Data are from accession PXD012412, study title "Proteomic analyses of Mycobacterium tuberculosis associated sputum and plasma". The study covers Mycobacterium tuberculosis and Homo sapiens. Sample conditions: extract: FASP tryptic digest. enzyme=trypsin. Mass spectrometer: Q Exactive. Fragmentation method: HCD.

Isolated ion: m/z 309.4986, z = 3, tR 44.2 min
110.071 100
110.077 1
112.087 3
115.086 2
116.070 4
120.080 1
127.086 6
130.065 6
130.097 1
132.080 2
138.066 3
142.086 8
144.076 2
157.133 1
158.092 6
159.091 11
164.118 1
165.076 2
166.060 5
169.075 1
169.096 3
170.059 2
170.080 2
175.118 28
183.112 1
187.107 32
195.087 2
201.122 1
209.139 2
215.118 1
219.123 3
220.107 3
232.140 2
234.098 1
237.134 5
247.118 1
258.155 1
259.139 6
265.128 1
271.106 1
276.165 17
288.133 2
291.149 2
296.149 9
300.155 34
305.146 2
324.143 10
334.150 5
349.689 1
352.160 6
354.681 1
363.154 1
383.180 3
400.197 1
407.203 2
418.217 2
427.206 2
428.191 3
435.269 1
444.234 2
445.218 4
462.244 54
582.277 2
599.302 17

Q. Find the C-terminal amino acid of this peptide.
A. R (arginine).

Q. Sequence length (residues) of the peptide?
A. Residue count: 7.

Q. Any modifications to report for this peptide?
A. No, there is none to report.

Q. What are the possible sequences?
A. IDVHWTR (0.99)

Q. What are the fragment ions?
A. y1 at 175.118; y2 at 276.165; y3 at 462.244; y4 at 599.302; y4^2+ at 300.155; y5^2+ at 349.689; y6^2+ at 407.203; y1-NH3 at 158.092; y2-H2O at 258.155; y2-NH3 at 259.139; y3-H2O at 444.234; y3-NH3 at 445.218; y4-NH3 at 582.277; y4-H2O^2+ at 291.149; a2 at 201.122; internal-VH-CO at 209.139; internal-VH at 237.134; internal-WT at 288.133; internal-HW-CO at 296.149; internal-HW at 324.143; internal-DVH at 352.160; imm. H at 110.071; imm. R-NH3 at 112.087; imm. W at 159.091

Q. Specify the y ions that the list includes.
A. y1, y2, y3, y4, y5 and y6.

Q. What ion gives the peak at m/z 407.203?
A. m/z 407.203 is assigned as y6^2+, that is, the last 6 residues (DVHWTR), charge 2+.

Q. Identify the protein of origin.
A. Zinc-alpha-2-glycoprotein (AZGP1, P25311, Homo sapiens), residues 235 to 241.

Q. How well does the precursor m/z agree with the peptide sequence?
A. Theoretical m/z = 309.4996, thus error = -3.3 ppm.